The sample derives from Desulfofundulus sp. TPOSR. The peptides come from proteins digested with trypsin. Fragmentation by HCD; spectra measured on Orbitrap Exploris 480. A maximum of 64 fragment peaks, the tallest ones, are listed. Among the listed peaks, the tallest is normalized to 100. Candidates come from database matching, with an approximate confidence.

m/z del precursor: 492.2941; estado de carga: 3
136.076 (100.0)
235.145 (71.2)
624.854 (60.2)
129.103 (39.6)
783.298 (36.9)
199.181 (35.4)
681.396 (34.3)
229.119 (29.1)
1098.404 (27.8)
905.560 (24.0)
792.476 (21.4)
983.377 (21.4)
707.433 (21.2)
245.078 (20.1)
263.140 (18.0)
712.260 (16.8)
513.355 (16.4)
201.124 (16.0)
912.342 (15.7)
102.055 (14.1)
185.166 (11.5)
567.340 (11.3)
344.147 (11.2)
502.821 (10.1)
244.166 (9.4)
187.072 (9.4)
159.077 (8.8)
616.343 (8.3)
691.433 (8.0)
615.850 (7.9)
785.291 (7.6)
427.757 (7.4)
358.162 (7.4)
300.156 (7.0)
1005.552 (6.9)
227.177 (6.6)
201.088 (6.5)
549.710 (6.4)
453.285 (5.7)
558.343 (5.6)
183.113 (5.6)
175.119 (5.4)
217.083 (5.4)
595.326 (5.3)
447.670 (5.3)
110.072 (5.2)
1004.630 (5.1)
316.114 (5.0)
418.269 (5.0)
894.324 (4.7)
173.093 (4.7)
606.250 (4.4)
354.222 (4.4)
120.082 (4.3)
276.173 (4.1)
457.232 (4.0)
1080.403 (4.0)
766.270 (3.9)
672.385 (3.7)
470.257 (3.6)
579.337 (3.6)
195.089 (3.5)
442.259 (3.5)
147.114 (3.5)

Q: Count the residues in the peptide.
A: 12 residues long.

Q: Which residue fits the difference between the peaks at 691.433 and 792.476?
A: That is a gap of 101.043, so it matches threonine (T) (residue mass 101.048).

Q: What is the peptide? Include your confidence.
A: IIDEVLTYRKPK (near certain)

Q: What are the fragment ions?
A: 147.114 (y1), 244.166 (y2), 691.433 (y5), 792.476 (y6), 905.560 (y7), 453.285 (y7^2), 1004.630 (y8), 502.821 (y8^2), 567.340 (y9^2), 624.854 (y10^2), 681.396 (y11^2), 227.177 (b2), 129.103 (y1-18), 615.850 (y10-18^2), 616.343 (y10-17^2), 672.385 (y11-18^2), 199.181 (a2), 344.147 (DEV internal), 358.162 (IDE internal), 457.232 (IDEV internal), 102.055 (Imm-E), 136.076 (Imm-Y)

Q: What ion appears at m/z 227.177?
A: m/z 227.177 is assigned as b2, that is, the first 2 residues (II), charge 1+.

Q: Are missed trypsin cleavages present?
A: Cleavage was missed after R9, for a total of 1.

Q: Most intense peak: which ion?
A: The m/z 136.076 peak is Imm-Y, meaning the immonium ion of tyrosine.

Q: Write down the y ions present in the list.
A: y1, y2, y5, y6, y7, y8, y9, y10 and y11.